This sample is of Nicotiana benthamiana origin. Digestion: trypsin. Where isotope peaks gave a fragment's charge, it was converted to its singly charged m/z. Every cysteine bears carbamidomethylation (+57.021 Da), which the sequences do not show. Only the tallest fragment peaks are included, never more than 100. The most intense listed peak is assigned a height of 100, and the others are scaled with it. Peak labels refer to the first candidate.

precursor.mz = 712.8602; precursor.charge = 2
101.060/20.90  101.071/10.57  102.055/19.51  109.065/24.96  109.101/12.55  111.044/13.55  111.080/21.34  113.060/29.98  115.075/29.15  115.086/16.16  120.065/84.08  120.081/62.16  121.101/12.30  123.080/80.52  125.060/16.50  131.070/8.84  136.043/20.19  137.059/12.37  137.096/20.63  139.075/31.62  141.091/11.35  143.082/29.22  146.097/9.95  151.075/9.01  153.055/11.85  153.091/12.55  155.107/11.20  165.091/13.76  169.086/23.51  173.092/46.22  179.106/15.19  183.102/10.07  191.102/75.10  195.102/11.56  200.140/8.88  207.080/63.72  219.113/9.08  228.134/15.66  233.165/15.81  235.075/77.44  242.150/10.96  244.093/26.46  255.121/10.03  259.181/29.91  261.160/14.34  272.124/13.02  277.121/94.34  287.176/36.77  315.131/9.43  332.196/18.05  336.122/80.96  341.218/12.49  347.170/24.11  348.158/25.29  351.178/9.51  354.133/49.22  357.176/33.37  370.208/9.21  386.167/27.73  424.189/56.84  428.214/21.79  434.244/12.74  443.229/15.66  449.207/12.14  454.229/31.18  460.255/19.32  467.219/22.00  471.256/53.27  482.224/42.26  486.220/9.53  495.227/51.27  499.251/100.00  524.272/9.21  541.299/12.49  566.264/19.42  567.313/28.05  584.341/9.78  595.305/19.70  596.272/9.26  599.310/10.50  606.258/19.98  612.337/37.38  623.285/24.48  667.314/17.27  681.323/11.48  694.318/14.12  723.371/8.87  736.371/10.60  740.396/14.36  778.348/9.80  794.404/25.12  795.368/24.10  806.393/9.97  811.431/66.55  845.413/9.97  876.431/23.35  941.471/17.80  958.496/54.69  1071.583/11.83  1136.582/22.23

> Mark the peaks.
101.071  immonium Q
102.055  y1-H2O
115.086  a2
120.065  y1
120.081  immonium F
143.082  b2
173.092  y2-H2O
191.102  y2
272.124  b3
315.131  int. AEN
332.196  int. AFI
336.122  y3-H2O
341.218  int. NLI
347.170  int. QAF
348.158  int. IM[+31.9898]A
354.133  y3
357.176  int. ENL
386.167  b4
424.189  int. FIM[+31.9898]
428.214  int. AENL
449.207  y4-H2O
460.255  int. IQAF
467.219  y4
471.256  a5
482.224  b5-NH3
495.227  int. AFIM[+31.9898]
499.251  b5
584.341  a6
595.305  b6-NH3
596.272  y5-H2O
612.337  b6
667.314  y6-H2O
723.371  b7-NH3
740.396  b7
794.404  b8-NH3
795.368  y7-H2O
811.431  b8
941.471  b9-NH3
958.496  b9
1071.583  b10

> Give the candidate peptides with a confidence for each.
AAENLIQAFIM[+31.9898]AT
Posterior probability: 0.90

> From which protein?
KH domain-containing protein At4g18375 (LOC104232538, A0A1U7X319, Nicotiana sylvestris), residues 609 to 621; it is shared, with other genes numbering 1.

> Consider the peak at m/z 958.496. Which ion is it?
The peak at m/z 958.496 is assigned to b9, which represents the first 9 residues (AAENLIQAF), charge 1+.

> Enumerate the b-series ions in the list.
b2, b3, b4, b5, b6, b7, b8, b9 and b10.

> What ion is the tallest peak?
m/z 499.251 corresponds to b5, i.e. the first 5 residues (AAENL), charge 1+.